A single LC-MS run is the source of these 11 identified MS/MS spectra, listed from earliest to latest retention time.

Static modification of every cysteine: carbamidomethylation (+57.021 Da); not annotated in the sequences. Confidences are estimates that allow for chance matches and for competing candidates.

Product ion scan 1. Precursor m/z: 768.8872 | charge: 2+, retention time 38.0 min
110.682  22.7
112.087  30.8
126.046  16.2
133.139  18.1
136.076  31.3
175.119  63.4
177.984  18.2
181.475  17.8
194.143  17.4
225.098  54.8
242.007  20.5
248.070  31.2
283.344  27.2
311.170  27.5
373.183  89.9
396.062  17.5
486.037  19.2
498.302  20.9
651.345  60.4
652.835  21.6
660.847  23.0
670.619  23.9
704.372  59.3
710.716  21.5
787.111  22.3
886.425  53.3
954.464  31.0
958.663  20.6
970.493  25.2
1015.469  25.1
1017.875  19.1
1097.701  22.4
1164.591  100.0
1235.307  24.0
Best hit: SERPLTSDEIYAR
ID confidence: 0.99
Alternative assignments: n/a
Modified residues: none
Matched intensity: 43%
Protein's organism: Dicentrarchus labrax
Explained peaks: y10 (1164.591) | b3 (373.183) | y1 (175.119) | y5 (651.345) | b8 (886.425) | imm Y (136.076) | imm R-NH3 (112.087) | b9 (1015.469) | y11++ (660.847)

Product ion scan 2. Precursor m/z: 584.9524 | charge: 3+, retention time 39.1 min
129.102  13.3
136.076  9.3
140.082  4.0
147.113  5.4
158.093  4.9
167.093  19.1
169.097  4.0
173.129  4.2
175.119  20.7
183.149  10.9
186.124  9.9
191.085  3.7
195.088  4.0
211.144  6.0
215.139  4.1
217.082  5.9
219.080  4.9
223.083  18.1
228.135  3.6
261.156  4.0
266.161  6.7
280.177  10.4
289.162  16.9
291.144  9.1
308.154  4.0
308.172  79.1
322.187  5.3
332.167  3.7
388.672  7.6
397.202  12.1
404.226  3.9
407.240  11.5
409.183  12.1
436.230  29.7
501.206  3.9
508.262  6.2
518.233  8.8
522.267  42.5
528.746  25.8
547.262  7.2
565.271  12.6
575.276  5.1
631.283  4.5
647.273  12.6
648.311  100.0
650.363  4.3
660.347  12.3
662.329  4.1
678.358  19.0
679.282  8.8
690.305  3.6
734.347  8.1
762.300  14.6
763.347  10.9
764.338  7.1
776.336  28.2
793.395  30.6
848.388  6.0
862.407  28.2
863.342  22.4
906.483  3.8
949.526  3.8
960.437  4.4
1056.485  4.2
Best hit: RHVDIGDLAPCDTQR
ID confidence: 0.99
Alternative assignments: n/a
Modified residues: only the fixed ones
Matched intensity: 15%
Explained peaks: b7 (793.395) | y6 (776.336) | y1 (175.119) | b7++ (397.202) | y5 (679.282) | y6++ (388.672) | b4 (508.262) | y1-NH3 (158.093) | y3 (404.226) | b8 (906.483)
Probably mixed in: ELQHGIPITDENDNR (3+, m/z 584.28): y2 (289.162) | y4 (518.233) | b5 (565.271) | y5 (647.273) | b6 (678.358) | y6 (762.300)

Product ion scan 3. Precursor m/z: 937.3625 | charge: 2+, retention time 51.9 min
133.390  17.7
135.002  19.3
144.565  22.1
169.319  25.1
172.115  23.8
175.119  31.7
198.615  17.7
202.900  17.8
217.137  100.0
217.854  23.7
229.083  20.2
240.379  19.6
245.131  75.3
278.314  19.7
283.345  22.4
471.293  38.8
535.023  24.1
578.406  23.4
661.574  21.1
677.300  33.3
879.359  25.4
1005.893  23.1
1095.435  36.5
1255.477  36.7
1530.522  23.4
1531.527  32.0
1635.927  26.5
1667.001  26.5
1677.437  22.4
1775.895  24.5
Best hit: MLVDCCTDSDGCAVDR
ID confidence: 0.90
Alternative assignments: n/a
Modified residues: only the fixed ones
Matched intensity: 45%
Protein's organism: Dicentrarchus labrax
Explained peaks: a2 (217.137) | b2 (245.131) | y11 (1255.477) | y10 (1095.435) | y6 (677.300) | y13 isotope (1531.527) | y1 (175.119) | y8 (879.359) | y13 (1530.522)

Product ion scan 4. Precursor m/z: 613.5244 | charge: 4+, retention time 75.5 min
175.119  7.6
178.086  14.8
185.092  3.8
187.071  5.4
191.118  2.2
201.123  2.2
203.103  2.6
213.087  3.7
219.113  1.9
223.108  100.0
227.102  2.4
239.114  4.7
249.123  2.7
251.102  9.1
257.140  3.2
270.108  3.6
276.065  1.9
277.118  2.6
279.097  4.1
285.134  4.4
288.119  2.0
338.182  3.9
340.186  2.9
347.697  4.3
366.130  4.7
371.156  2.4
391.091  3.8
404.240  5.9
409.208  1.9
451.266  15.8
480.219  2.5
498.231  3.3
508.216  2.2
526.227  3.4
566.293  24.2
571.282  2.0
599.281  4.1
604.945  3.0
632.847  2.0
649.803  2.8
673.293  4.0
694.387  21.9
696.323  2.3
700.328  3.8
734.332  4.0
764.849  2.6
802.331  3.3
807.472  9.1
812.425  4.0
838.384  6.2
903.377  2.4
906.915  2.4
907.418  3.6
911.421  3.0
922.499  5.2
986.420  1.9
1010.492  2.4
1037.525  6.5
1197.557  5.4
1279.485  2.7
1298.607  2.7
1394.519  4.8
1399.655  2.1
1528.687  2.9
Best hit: SYDATTHFETTCDDIKDIYR
ID confidence: 0.99
Alternative assignments: n/a
Modified residues: only the fixed ones
Matched intensity: 79%
Explained peaks: a2 (223.108) | y4 (566.293) | y5 (694.387) | y3 (451.266) | y6 (807.472) | b2 (251.102) | y1 (175.119) | y8 (1037.525) | y13++ (838.384) | y6++ (404.240) | internal-DA (187.071) | y9 (1197.557) | y7 (922.499) | internal-TH (239.114) | b3 (366.130) | internal-HF (285.134) | y5++ (347.697) | y9++ (599.281) | internal-YD (279.097) | y18+++ (734.332) | y2 (338.182) | y11++ (700.328) | internal-TT-H2O (185.092) | internal-CDD (391.091) | internal-DAT-H2O (270.108) | y14++ isotope (907.418) | internal-HF-CO (257.140) | y14+++ (604.945) | y12 (1528.687) | y10++ (649.803) | internal-FE-CO (249.123) | y10 (1298.607) | internal-FE (277.118) | internal-TT (203.103) | y12++ (764.849) | y14++ (906.915) | y11 (1399.655) | internal-DAT (288.119) | internal-CD (276.065)

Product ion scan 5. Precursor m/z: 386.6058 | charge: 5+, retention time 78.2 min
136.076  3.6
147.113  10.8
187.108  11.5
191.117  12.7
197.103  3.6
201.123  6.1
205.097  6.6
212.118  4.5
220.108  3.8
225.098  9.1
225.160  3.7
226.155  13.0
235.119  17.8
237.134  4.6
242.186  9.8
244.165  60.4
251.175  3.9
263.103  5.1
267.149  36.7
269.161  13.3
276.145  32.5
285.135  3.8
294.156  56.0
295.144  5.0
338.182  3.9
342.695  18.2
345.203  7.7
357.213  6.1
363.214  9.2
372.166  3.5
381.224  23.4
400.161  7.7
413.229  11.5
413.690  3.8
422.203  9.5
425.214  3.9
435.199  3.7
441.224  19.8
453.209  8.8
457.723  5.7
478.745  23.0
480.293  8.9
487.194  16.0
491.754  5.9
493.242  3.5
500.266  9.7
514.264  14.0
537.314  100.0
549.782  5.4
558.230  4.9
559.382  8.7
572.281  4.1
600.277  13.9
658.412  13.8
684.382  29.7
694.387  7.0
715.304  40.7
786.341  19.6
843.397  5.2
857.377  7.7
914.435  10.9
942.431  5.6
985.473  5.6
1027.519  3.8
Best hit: LKDISHFDAAFFGVHPK
ID confidence: 0.99
Alternative assignments: n/a
Modified residues: none
Matched intensity: 69%
Explained peaks: y5 (537.314) | y2 (244.165) | internal-GVH (294.156) | internal-FF-CO (267.149) | y6 (684.382) | y3 (381.224) | b8++ (478.745) | internal-FGVH (441.224) | y6++ (342.695) | internal-HP (235.119) | internal-SHFD (487.194) | b9++ (514.264) | y5++ (269.161) | y2-H2O (226.155) | y3++ (191.117) | y1 (147.113) | b2 (242.186) | y3-H2O (363.214) | internal-SH (225.098) | y4 (480.293) | internal-DISH (453.209) | internal-HFD (400.161) | b6 (694.387) | internal-FG (205.097) | internal-IS (201.123) | b3 (357.213) | b10++ (549.782) | internal-FD (263.103) | internal-FF (295.144) | internal-VH (237.134) | internal-ISH (338.182) | internal-HF (285.135) | b9 (1027.519) | b2-NH3 (225.160) | internal-SH-CO (197.103) | internal-SHF (372.166)

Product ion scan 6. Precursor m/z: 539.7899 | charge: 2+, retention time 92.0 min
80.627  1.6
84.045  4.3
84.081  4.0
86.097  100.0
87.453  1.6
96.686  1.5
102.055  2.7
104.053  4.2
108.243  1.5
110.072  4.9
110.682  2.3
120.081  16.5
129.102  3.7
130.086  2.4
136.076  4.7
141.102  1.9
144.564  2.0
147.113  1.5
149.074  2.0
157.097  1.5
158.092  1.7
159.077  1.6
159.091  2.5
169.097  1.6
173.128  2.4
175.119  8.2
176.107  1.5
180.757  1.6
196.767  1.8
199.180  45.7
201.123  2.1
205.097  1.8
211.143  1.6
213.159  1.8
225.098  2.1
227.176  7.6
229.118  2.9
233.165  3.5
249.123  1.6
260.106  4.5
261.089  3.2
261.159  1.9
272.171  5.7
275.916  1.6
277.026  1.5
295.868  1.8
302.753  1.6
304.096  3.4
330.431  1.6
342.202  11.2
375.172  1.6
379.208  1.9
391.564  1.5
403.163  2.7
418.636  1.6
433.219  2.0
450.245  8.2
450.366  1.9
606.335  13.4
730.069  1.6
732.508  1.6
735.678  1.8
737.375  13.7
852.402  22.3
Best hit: LIDMGVAGFR
ID confidence: 0.99
Alternative assignments: n/a
Modified residues: none
Matched intensity: 74%
Explained peaks: imm L/I (86.097) | a2 (199.180) | y8 (852.402) | imm F (120.081) | y7 (737.375) | y6 (606.335) | b3 (342.202) | y1 (175.119) | y4 (450.245) | b2 (227.176) | imm M (104.053) | internal-GV-CO (129.102) | internal-DMG (304.096) | internal-ID (229.118) | internal-DMGV (403.163) | internal-ID-CO (201.123) | y4-NH3 (433.219) | y3 (379.208) | internal-GF (205.097) | y1-NH3 (158.092) | internal-GV (157.097)

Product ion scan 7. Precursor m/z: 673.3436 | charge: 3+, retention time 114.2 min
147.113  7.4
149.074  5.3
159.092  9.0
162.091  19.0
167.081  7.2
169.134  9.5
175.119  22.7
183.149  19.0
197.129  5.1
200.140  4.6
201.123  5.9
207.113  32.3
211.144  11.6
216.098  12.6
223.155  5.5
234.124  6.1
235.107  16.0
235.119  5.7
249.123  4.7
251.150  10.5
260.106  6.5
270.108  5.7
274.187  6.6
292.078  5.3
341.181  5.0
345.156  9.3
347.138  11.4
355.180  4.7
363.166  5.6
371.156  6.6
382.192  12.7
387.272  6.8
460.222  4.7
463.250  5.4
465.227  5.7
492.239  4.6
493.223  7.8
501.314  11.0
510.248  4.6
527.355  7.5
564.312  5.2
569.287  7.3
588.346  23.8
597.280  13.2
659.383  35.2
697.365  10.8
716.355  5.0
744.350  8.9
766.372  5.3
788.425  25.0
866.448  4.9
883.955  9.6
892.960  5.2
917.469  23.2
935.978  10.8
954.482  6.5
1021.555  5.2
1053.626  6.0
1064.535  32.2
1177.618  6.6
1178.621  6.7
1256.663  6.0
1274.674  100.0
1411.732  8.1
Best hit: FSQMLHPIFEEASNIVR
ID confidence: 0.99
Alternative assignments: n/a
Modified residues: none
Matched intensity: 73%
Protein's organism: Dicentrarchus labrax
Explained peaks: y11 (1274.674) | y6 (659.383) | a2 (207.113) | y9 (1064.535) | y7 (788.425) | y5 (588.346) | y8 (917.469) | y1 (175.119) | internal-PI-CO (183.149) | b2 (235.107) | internal-MLH (382.192) | internal-SQ (216.098) | internal-PI (211.144) | internal-SQM (347.138) | y4 (501.314) | y16++ (935.978) | y12-H2O++ (697.365) | internal-LH (251.150) | y15-NH3++ (883.955) | b3-H2O (345.156) | b6 (744.350) | y12 (1411.732) | y3 (387.272) | y10 isotope (1178.621) | y10 (1177.618) | y2 (274.187) | internal-QM (260.106) | b8 (954.482) | y11-H2O (1256.663) | internal-HP (235.119) | b3 (363.166) | internal-LH-CO (223.155) | a6 (716.355) | internal-SQML (460.222) | internal-QMLH (510.248)

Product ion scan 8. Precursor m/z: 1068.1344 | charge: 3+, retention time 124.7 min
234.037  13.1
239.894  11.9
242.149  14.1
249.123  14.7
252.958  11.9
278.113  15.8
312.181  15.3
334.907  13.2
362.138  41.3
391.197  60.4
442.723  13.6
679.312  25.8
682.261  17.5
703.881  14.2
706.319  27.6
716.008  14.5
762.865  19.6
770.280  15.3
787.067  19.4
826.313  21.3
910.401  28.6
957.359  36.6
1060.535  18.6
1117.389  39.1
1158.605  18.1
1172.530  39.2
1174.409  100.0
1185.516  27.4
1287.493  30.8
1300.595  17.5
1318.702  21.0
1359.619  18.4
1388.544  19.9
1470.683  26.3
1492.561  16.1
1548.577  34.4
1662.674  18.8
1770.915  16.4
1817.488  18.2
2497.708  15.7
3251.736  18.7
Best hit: NDLNHSTQYVQGLALCTLGCMGSSEMCR
ID confidence: 0.90
Alternative assignments: n/a
Modified residues: only the fixed ones
Matched intensity: 54%
Protein's organism: Dicentrarchus labrax
Explained peaks: y10 (1174.409) | internal-QYV (391.197) | b10 (1172.530) | y9 (1117.389) | y8 (957.359) | y13 (1548.577) | y11 (1287.493) | b8 (910.401) | b13 (1470.683) | b12++ (679.312) | y7 (826.313) | y12 (1388.544) | b14-NH3++ (762.865) | y5 (682.261) | b11 (1300.595) | internal-GLA (242.149)

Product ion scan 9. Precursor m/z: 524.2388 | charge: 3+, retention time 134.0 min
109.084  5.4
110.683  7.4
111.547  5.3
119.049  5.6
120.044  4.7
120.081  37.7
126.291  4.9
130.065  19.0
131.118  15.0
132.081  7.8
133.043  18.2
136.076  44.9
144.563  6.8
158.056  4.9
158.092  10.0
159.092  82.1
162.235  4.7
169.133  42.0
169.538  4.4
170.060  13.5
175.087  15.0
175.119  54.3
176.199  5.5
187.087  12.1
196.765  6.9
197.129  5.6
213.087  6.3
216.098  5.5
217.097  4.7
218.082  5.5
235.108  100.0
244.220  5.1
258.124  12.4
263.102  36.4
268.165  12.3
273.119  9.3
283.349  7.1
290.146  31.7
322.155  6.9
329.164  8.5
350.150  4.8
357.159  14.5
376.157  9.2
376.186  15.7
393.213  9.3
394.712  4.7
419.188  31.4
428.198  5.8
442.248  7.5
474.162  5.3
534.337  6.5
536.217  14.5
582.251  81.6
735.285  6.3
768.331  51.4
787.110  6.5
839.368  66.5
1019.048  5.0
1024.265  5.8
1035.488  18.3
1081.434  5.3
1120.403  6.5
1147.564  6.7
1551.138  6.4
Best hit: DFLCPVAWYEDR
ID confidence: 0.99
Alternative assignments: n/a
Modified residues: only the fixed ones
Matched intensity: 75%
Protein's organism: Dicentrarchus labrax
Explained peaks: a2 (235.108) | imm W (159.092) | y4 (582.251) | y6 (839.368) | y1 (175.119) | y5 (768.331) | imm Y (136.076) | internal-PV-CO (169.133) | imm F (120.081) | b2 (263.102) | y2 (290.146) | y3 (419.188) | y8 (1035.488) | imm C(cam) (133.043) | b3 (376.186) | internal-CPV (357.159) | b4 (536.217) | internal-AW (258.124) | internal-PVA (268.165) | y1-NH3 (158.092) | y2-NH3 (273.119) | y5-NH3++ (376.157) | internal-WY-CO (322.155) | internal-CPVA (428.198) | internal-PV (197.129) | internal-WY (350.150)

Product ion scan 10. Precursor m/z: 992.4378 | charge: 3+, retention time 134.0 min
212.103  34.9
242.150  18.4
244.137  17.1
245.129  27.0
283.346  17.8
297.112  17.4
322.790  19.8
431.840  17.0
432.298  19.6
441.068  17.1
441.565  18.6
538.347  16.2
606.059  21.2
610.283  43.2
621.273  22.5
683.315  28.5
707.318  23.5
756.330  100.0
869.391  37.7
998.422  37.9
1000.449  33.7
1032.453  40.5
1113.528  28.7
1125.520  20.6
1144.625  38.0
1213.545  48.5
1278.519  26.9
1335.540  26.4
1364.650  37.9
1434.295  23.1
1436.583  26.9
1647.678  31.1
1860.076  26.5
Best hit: GHADDFLPFLTNPNTGDMYTTDEFEK
ID confidence: 0.90
Alternative assignments: n/a
Modified residues: none
Matched intensity: 36%
Protein's organism: Dicentrarchus labrax
Explained peaks: b7 (756.330) | y8 (1032.453) | y7 (869.391) | b9 (1000.449) | y14 (1647.678) | b10 (1113.528) | y10 (1278.519) | y12 (1436.583) | y11 (1335.540)

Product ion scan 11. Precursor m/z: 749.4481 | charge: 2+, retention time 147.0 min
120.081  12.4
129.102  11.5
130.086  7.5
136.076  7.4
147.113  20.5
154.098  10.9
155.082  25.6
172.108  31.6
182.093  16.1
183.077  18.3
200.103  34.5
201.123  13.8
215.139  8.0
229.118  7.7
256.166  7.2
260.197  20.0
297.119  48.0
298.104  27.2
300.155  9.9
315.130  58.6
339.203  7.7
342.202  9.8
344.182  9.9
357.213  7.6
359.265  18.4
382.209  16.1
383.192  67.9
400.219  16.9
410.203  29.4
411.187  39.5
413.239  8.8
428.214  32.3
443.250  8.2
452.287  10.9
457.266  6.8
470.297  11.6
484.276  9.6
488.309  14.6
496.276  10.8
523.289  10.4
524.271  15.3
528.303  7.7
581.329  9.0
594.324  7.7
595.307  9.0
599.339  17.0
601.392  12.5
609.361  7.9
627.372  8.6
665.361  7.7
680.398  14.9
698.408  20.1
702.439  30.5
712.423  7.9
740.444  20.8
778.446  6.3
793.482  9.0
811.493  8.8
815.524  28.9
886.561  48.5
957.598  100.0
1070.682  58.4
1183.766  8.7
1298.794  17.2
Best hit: QADIIAALTLEVLK
ID confidence: 0.99
Alternative assignments: n/a
Modified residues: none
Matched intensity: 76%
Protein's organism: Dicentrarchus labrax
Explained peaks: y9 (957.598) | b3 (315.130) | y10 (1070.682) | y8 (886.561) | b3-H2O (297.119) | b4-NH3 (411.187) | b2 (200.103) | b4 (428.214) | a2 (172.108) | y6 (702.439) | b4-H2O (410.203) | y7 (815.524) | b3-NH3 (298.104) | precursor-H2O++ (740.444) | y1 (147.113) | y2 (260.197) | y3 (359.265) | b2-NH3 (183.077) | y12 (1298.794) | a4 (400.219) | b2-H2O (182.093) | b5-NH3 (524.271) | y4 (488.309) | internal-DI-CO (201.123) | y5 (601.392) | y4-H2O (470.297) | y1-H2O (129.102) | b5-H2O (523.289) | internal-ADI (300.155) | internal-TLE (344.182) | internal-DII (342.202) | b6-NH3 (595.307) | internal-ADII (413.239) | y11 (1183.766) | internal-TLEV (443.250) | internal-LT (215.139) | b7-H2O (665.361) | internal-DI (229.118) | b6-H2O (594.324) | internal-AALT (357.213) | y1-NH3 (130.086) | internal-IAA (256.166) | internal-LTLE (457.266) | b8-H2O (778.446)

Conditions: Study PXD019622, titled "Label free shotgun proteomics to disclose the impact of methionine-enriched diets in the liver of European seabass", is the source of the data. The biological material was derived from Dicentrarchus labrax. European seabass juveniles were fed plant-based diets with four dietary methionine levels (0.77%, 1%, 1.36% and 1.66% w/w; 1% is the reference diet) for 85 days in triplicate tanks. Liver proteomes of three fish per tank (nine per diet) were compared by label-free shotgun proteomics to assess the hepatic response to methionine supplementation. Proteolysis was carried out with trypsin. Instrument = Q Exactive.